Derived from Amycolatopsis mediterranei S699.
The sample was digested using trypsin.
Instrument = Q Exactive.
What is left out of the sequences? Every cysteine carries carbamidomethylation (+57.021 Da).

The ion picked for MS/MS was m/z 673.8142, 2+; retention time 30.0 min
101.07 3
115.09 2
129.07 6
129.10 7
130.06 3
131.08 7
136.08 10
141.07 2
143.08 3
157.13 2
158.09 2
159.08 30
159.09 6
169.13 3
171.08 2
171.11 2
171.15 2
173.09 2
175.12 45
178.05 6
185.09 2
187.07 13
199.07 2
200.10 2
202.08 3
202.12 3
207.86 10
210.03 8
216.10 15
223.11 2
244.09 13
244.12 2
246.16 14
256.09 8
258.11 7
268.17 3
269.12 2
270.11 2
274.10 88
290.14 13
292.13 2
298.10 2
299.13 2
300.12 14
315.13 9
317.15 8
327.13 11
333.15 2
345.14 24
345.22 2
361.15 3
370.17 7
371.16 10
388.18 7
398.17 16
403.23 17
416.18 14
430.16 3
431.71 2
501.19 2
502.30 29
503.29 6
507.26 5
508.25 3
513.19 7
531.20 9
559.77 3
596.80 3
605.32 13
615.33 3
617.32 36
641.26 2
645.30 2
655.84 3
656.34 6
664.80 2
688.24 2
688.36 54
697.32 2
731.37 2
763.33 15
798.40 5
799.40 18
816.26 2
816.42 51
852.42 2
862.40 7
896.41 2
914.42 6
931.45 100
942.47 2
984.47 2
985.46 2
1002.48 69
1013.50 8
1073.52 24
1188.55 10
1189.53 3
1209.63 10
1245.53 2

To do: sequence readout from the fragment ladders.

The neutral mass of the precursor (m/z 673.8142, 2+) is 1345.614 Da.

Starting from water plus a proton (19.018), the y series reads from the C-terminus:
y1 175.12: +156.10 = R
y2 290.14: +115.02 = D
y3 403.23: +113.09 = L/I
y4 502.30: +99.07 = V
y5 617.32: +115.02 = D
y6 688.36: +71.04 = A
y7 816.42: +128.06 = Q
y8 931.45: +115.03 = D
y9 1002.48: +71.03 = A
y10 1073.52: +71.04 = A
y11 1188.55: +115.03 = D
The last y ion falls 158.07 short of MH+, which corresponds to possibly A + S, or G + T (order not shown)

Stepping through the b ions from the N-terminus, beginning from a proton (1.007):
b2 159.08: +158.07 = possibly A + S, or G + T (order not shown)
b3 274.10: +115.02 = D
b4 345.14: +71.04 = A
b5 416.18: +71.04 = A
b6 531.20: +115.02 = D

Combined: [gap 158.07]DAADQADVLDR. These steps give only the mass of each gap. I and L are not distinguished.

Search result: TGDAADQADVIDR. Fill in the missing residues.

- TG: calculated 158.069, observed 158.07
The peptide's calculated mass is 1345.611 Da.

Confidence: firm, 99%
Matched peaks: 931.45 y8 | 274.10 b3 | 1002.48 y9 | 688.36 y6 | 816.42 y7 | 175.12 y1 | 617.32 y5 | 159.08 b2 | 502.30 y4 | 345.14 b4 | 1073.52 y10 | 799.40 y7-NH3 | 403.23 y3 | 398.17 b5-H2O | 216.10 internal DQ-CO | 416.18 b5 | 244.09 internal DQ | 187.07 internal DA | 290.14 y2 | 327.13 b4-H2O | 1188.55 y11 | 315.13 internal ADQ | 531.20 b6 | 256.09 b3-H2O | 317.15 a4 | 258.11 internal DAA | 131.08 a2 | 513.19 b6-H2O | 914.42 y8-NH3 | 101.07 immonium Q | 430.16 internal DQAD | 143.08 internal AA | 115.09 internal AA-CO | 985.46 y9-NH3 | 200.10 internal QA | 141.07 b2-H2O | 158.09 y1-NH3 | 984.47 y9-H2O | 641.26 b7-H2O | 664.80 prec-H2O 2+